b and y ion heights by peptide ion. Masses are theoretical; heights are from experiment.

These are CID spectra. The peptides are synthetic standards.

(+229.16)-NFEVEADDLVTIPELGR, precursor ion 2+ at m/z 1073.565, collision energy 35
344.213[13] b1; 345.224[17] y3; 474.267[2] y4; 491.282[15] b2; 571.320[86] y5; 620.324[54] b3
684.404[12] y6; 719.393[27] b4; 763.907[2] y14²⁺; 785.452[38] y7; 848.435[45] b5; 884.520[21] y8
901.962[3] y16²⁺; 919.472[18] b6; 997.604[100] y9; 1034.499[78] b7; 1112.631[62] y10; 1149.526[88] b8
1227.658[15] y11; 1262.610[27] b9; 1298.695[36] y12; 1361.679[43] b10; 1427.738[33] y13; 1462.726[14] b11
1526.806[27] y14; 1575.810[10] b12; 1655.849[11] y15; 1801.906[3] b14; 1802.917[10] y16; 1972.011[3] b16

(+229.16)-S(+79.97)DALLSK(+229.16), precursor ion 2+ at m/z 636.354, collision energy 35
345.242[1] y4²⁺; 376.276[35] y1; 397.169[17] b1; 438.274[4] y6²⁺; 463.308[55] y2; 512.195[60] b2
576.392[58] y3; 583.233[23] b3; 689.476[29] y4; 696.317[35] b4; 760.513[100] y5; 809.401[33] b5
875.540[35] y6; 896.433[5] b6

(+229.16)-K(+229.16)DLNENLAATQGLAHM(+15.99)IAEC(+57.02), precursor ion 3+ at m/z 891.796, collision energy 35
308.091[3] y2; 351.731[11] b2²⁺; 379.128[5] y3; 465.295[5] b4²⁺; 492.212[2] y4; 529.816[8] b5²⁺
573.258[2] y10²⁺; 587.428[35] b1; 639.248[5] y5; 643.379[48] b7²⁺; 678.898[100] b8²⁺; 694.818[2] y13²⁺
702.455[5] b2; 714.417[33] b9²⁺; 751.361[5] y14²⁺; 764.940[17] b10²⁺; 776.307[11] y6; 815.539[3] b3
828.970[24] b11²⁺; 847.344[13] y7; 857.480[25] b12²⁺; 872.903[2] y16²⁺; 914.022[24] b13²⁺; 929.582[3] b4
949.541[57] b14²⁺; 960.428[3] y8; 1017.449[16] y9; 1018.070[30] b15²⁺; 1058.625[3] b5; 1091.588[16] b16²⁺
1145.508[2] y10; 1148.130[56] b17²⁺; 1172.668[3] b6; 1183.649[57] b18²⁺; 1246.555[10] y11; 1248.170[52] b19²⁺
1285.752[3] b7; 1317.593[8] y12; 1356.789[5] b8; 1388.630[5] y13; 1427.826[3] b9

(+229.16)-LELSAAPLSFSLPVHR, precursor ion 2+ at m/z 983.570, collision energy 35
312.178[1] y2; 343.254[9] b1; 471.761[2] y8²⁺; 472.297[34] b2; 508.299[17] y4; 585.381[20] b3
621.383[5] y5; 672.413[24] b4; 708.415[6] y6; 743.450[42] b5; 814.487[70] b6; 855.484[7] y7
896.514[3] b15²⁺; 911.540[3] b7; 942.516[12] y8; 1024.624[6] b8; 1055.600[3] y9; 1111.656[4] b9
1152.652[100] y10; 1223.690[35] y11; 1258.724[3] b10; 1294.727[19] y12; 1345.756[6] b11; 1381.759[31] y13
1458.841[8] b12; 1494.843[20] y14; 1623.885[12] y15; 1654.962[4] b14; 1792.021[7] b15

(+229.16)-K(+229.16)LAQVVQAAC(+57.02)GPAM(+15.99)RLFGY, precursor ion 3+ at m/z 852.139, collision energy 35
294.218[2] b1²⁺; 350.760[4] b2²⁺; 386.171[11] y3; 450.308[35] b4²⁺; 485.744[19] y8²⁺; 499.255[35] y4
514.255[6] y9²⁺; 549.376[56] b6²⁺; 587.428[6] b1; 594.270[9] y10²⁺; 613.405[78] b7²⁺; 629.789[7] y11²⁺
648.924[100] b8²⁺; 655.356[11] y5; 665.308[6] y12²⁺; 684.442[76] b9²⁺; 700.512[7] b2; 729.337[7] y13²⁺
764.458[52] b10²⁺; 771.549[9] b3; 778.871[7] y14²⁺; 792.968[43] b11²⁺; 802.392[15] y6; 828.405[6] y15²⁺
841.495[6] b12²⁺; 873.429[6] y7; 877.013[11] b13²⁺; 899.608[11] b4; 927.953[4] y17²⁺; 950.531[13] b14²⁺
970.482[26] y8; 998.676[13] b5; 1027.503[33] y9; 1028.582[33] b15²⁺; 1085.124[35] b16²⁺; 1097.745[19] b6
1158.658[7] b17²⁺; 1187.534[28] y10; 1225.803[7] b7; 1258.571[24] y11; 1296.840[6] b8; 1329.608[20] y12
1367.877[7] b9; 1457.666[9] y13; 1527.908[2] b10; 1556.735[6] y14

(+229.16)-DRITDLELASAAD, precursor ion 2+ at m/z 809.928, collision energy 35
345.197[5] b1; 363.151[1] y4; 472.274[5] b6²⁺; 501.298[3] b2; 536.795[27] b7²⁺; 547.272[2] y6
593.337[24] b8²⁺; 614.382[2] b3; 628.856[45] b9²⁺; 637.833[6] y12²⁺; 672.372[71] b10²⁺; 676.315[4] y7
707.891[91] b11²⁺; 715.430[7] b4; 743.409[100] b12²⁺; 789.399[11] y8; 830.457[25] b5; 943.541[6] b6
1005.474[1] y10; 1072.584[13] b7; 1185.668[9] b8; 1256.705[14] b9; 1274.659[8] y12; 1343.737[3] b10
1414.774[3] b11

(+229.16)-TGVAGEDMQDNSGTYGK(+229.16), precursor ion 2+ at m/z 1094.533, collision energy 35
331.218[4] b1; 376.276[11] y1; 388.239[6] b2; 433.297[31] y2; 487.308[27] b3; 558.345[26] b4
596.361[12] y3; 599.799[1] y9²⁺; 615.366[9] b5; 697.408[4] y4; 722.832[30] y11²⁺; 744.409[31] b6
754.430[18] y5; 787.354[11] y12²⁺; 815.864[1] y13²⁺; 841.462[21] y6; 851.383[2] y14²⁺; 859.436[97] b7
929.428[8] y16²⁺; 955.505[100] y7; 990.476[16] b8; 1070.532[13] y8; 1118.535[11] b9; 1198.590[6] y9
1233.562[83] b10; 1329.631[54] y10; 1347.605[5] b11; 1434.637[3] b12; 1444.658[19] y11; 1491.658[1] b13
1573.700[2] y12; 1592.706[1] b14; 1630.722[8] y13; 1701.759[10] y14; 1755.769[4] b15; 1812.791[3] b16
1857.849[7] y16

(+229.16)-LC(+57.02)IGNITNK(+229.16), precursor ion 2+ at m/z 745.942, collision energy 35
343.254[40] b1; 376.276[29] y1; 490.319[30] y2; 503.285[64] b2; 574.818[4] y8²⁺; 591.366[78] y3
616.369[49] b3; 673.390[21] b4; 704.450[27] y4; 787.433[42] b5; 818.493[26] y5; 875.515[100] y6
900.517[50] b6; 988.599[45] y7; 1001.565[25] b7; 1115.608[23] b8; 1148.630[81] y8

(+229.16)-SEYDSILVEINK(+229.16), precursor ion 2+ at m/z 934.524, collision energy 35
317.202[5] b1; 376.276[16] y1; 446.245[12] b2; 472.803[5] y6²⁺; 490.319[25] y2; 529.345[4] y7²⁺
603.403[34] y3; 609.308[11] b3; 711.906[4] y10²⁺; 724.335[100] b4; 732.445[62] y4; 776.427[5] y11²⁺
811.367[43] b5; 831.514[45] y5; 924.451[16] b6; 944.598[29] y6; 1037.535[45] b7; 1057.682[11] y7
1136.604[32] b8; 1144.714[82] y8; 1259.741[12] y9; 1265.646[30] b9; 1378.730[14] b10; 1422.804[11] y10
1492.773[5] b11; 1551.847[4] y11

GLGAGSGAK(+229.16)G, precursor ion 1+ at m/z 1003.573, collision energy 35
433.297[17] y2; 504.334[8] y3; 561.356[17] y4; 571.283[1] b8; 648.388[13] y5; 705.409[31] y6
776.446[15] y7; 833.468[45] y8; 928.541[100] b9; 946.552[8] y9